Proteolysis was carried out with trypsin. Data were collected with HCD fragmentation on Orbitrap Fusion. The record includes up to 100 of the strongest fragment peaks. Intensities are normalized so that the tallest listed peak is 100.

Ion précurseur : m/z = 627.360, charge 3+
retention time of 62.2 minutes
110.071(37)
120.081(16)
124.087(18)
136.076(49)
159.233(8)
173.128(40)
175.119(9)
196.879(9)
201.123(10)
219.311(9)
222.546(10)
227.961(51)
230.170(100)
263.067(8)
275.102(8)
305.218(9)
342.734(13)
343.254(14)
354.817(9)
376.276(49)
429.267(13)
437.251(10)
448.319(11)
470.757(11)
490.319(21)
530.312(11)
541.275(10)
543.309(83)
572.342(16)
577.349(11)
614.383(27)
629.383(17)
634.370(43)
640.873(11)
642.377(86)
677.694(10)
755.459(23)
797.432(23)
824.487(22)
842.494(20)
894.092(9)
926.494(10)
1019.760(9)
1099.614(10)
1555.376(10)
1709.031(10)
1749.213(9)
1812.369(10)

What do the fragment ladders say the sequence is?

The precursor ion at m/z 627.360 carries charge 3+, so its neutral mass is 1879.058 Da.

Take water plus a proton (19.018) as the start and read the y series from the C-terminus:
y1 376.276: +357.258 = K(+229.16)
y2 490.319: +114.043 = N
y3 577.349: +87.030 = S
y4 634.370: +57.021 = G
y5 797.432: +163.062 = Y
Taking the last y ion from MH+ leaves 1082.63 = an unassigned stretch

b series, reading in from the N-terminus, initial value a proton (1.007):
b? 429.267: +428.260 = a gap that could be A + Q, after taking off the terminal +229.16
b? 543.309: +114.042 = N
b? 642.377: +99.068 = V
b? 755.459: +113.082 = L/I
b? 842.494: +87.035 = S

Given the precursor mass, the b ion at 842.494 and the y ion at 797.432 break bonds that are 241.15 apart: a gap that could be L/I + Q

Result: [428.260 Da]NVLS[241.15 Da]YGSNK[+229.1629], incomplete where a mass is shown. Any L could be I.

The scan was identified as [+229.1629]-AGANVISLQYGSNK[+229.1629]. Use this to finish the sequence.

428.260: [+229.1629]-AGA, 428.259 by calculation
241.15: LQ, 241.143 by calculation
Its calculated mass is 1879.057 Da, and the precursor gives 1879.058.

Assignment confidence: 0.99
Ions assigned: imm(Y) (136.076), int IS-CO (173.128), int IS (201.123), whole tag (230.170), y1 (376.276), b3 (429.267), y2 (490.319), b4 (543.309), y3 (577.349), a5 (614.383), y4 (634.370), b5 (642.377), b6 (755.459), y5 (797.432), b7-H2O (824.487), b7 (842.494)